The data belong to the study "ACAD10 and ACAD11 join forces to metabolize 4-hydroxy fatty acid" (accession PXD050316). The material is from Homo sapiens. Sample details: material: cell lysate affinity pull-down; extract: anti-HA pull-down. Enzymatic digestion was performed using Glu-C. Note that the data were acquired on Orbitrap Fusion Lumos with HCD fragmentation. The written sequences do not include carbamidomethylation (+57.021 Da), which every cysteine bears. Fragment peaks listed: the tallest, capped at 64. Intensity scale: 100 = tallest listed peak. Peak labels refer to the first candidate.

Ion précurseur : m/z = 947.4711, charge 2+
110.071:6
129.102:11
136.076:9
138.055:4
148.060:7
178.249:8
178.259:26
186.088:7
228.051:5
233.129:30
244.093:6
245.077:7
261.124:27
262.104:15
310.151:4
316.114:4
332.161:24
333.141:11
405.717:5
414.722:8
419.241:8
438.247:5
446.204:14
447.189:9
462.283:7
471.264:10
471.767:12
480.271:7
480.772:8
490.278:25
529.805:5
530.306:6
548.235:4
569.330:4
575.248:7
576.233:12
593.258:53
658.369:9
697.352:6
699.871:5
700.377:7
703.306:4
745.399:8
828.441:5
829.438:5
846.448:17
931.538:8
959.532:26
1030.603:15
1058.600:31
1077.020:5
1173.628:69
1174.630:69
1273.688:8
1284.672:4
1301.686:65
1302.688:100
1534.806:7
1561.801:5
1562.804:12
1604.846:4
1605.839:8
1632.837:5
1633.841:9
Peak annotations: imm Y = 136.076, y1+ = 148.060, internal-AN = 186.088, internal-PY-CO = 233.129, y2-H2O+ = 244.093, y2-NH3+ = 245.077, internal-PY = 261.124, y2+ = 262.104, y3-NH3+ = 316.114, internal-YAP = 332.161, y3+ = 333.141, b8-H2O++ = 414.722, b3+ = 419.241, internal-PYAN = 446.204, a4+ = 462.283, b9-H2O++ = 471.264, b9++ = 480.271, b9++ isotope = 480.772, b4+ = 490.278, b10++ = 529.805, b10++ isotope = 530.306, internal-PASTLV = 569.330, y5-H2O+ = 575.248, y5-NH3+ = 576.233, y5+ = 593.258, b6+ = 658.369, b13++ = 699.871, b13++ isotope = 700.377, y6-H2O+ = 703.306, b7+ = 745.399, b8-H2O+ = 828.441, b8-H2O+ isotope = 829.438, b8+ = 846.448, a9+ = 931.538, b9+ = 959.532, a10+ = 1030.603, b10+ = 1058.600, b11+ = 1173.628, b11+ isotope = 1174.630, a12+ = 1273.688, b12+ = 1301.686, b12+ isotope = 1302.688, b14+ = 1561.801, a15+ = 1604.846, b15+ = 1632.837, b15+ isotope = 1633.841
Suggested sequence: RVYAPASTLVDQPYANE
Certainty: firm
Molecular formula: C84H128N22O28
Monoisotopic mass: 1892.9268 Da
Matched intensity: 85%
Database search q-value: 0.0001
Source protein: Desmoglein-2 (DSG2, Q14126)
Organism: Homo sapiens
Precursor neutral mass: 1892.928 Da
Order not fixed by the main ion series: R1-Y3, P5-A6